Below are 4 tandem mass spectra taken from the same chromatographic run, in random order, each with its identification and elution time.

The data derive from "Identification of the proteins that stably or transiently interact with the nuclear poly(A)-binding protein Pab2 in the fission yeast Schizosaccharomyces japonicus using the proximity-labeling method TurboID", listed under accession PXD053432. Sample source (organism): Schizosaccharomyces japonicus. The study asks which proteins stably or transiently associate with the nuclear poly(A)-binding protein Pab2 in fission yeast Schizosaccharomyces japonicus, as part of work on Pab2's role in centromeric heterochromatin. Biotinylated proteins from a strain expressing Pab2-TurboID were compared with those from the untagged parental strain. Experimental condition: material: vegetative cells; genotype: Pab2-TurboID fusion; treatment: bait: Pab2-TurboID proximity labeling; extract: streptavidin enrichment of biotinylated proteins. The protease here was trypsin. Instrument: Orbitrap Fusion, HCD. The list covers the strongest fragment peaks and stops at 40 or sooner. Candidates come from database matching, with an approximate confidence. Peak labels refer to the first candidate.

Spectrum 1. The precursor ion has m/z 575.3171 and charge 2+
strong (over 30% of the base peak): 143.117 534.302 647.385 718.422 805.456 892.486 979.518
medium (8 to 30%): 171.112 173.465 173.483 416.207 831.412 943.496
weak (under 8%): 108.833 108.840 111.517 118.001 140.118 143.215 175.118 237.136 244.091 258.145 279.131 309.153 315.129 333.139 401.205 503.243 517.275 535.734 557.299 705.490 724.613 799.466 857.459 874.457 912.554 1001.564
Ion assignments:
175.12,y1
534.30,y4
647.39,y5
718.42,y6
805.46,y7
892.49,y8
979.52,y9
171.11,b2
258.15,b3
503.24,b6
517.28,y4-NH3
143.12,a2
333.14,internal SSSA
Proposed peptides:
1) GISSSALPYVR | 99%
tR = 36.5 min

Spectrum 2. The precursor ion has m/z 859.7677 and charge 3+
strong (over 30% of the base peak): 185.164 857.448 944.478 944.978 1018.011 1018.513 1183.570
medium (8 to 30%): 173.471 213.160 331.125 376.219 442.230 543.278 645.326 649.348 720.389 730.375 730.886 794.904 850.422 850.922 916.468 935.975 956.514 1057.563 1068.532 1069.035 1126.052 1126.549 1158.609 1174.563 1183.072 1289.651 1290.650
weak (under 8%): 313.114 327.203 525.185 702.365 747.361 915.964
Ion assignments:
376.22,y3
649.35,y6
720.39,y7
857.45,y8
956.51,y9
1057.56,y10
1158.61,y11
1289.65,y12
645.33,y12^2
730.38,y14^2
794.90,y15^2
915.96,y17^2
944.48,y18^2
1018.01,y19^2
1068.53,y20^2
1126.05,y21^2
1183.07,y22^2
213.16,b2
327.20,b3
442.23,b4
543.28,b5
747.36,b7
850.42,y16-H2O^2
1174.56,y22-NH3^2
185.16,a2
313.11,internal NDT-H2O
331.13,internal NDT
850.92,y16-H2O^2 iso1
916.47,y17^2 iso1
944.98,y18^2 iso1
1018.51,y19^2 iso1
1069.04,y20^2 iso1
1126.55,y21^2 iso1
1183.57,y22^2 iso1
1290.65,y12 iso1
Proposed peptides:
1) VINDTFGIEEGLMTTVHATTATQK | 99%
tR = 54.4 min

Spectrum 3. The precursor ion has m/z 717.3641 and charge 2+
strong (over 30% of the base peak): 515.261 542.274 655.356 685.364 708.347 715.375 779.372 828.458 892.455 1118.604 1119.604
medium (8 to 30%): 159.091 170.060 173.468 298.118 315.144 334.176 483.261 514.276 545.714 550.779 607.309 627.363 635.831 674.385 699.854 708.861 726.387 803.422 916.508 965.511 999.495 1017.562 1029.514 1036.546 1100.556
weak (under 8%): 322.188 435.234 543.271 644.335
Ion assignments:
435.23,y3
779.37,y7
892.46,y8
1029.51,y9
515.26,y9^2
1100.56,y10
550.78,y10^2
635.83,y12^2
334.18,b3
542.27,b5
655.36,b6
726.39,b7
999.50,b10
644.34,y6-CH4SO
715.38,y7-CH4SO
828.46,y8-CH4SO
965.51,y9-CH4SO
483.26,y9-CH4SO^2
1036.55,y10-CH4SO
514.28,a5
627.36,a6
685.36,parent-CH4SO^2
322.19,internal IAH
Proposed peptides:
1) YGIAHLATGDM(+15.99)LR | 99%
tR = 33.2 min

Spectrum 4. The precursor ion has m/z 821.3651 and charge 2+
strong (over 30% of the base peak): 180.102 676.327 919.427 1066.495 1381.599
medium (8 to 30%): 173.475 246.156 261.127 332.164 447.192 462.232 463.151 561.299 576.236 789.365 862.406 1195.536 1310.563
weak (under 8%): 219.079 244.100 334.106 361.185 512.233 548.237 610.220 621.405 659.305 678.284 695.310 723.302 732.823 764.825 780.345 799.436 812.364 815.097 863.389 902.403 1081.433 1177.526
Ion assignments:
246.16,y2
361.19,y3
462.23,y4
561.30,y5
676.33,y6
862.41,y7
919.43,y8
1066.50,y9
1195.54,y10
1310.56,y11
1381.60,y12
764.83,y13^2
261.13,b2
332.16,b3
447.19,b4
576.24,b5
723.30,b6
1081.43,b9
659.31,y6-NH3
902.40,y8-NH3
1177.53,y10-H2O
732.82,y13-CH4SO^2
512.23,b5-CH4SO
548.24,a5
695.31,a6
789.37,parent-CH4SO^2
812.36,parent-H2O^2
219.08,internal M(+15.99)A
334.11,internal M(+15.99)AD
463.15,internal M(+15.99)ADE
Proposed peptides:
1) IM(+15.99)ADEFGWDVTDAR | 99%
tR = 46.5 min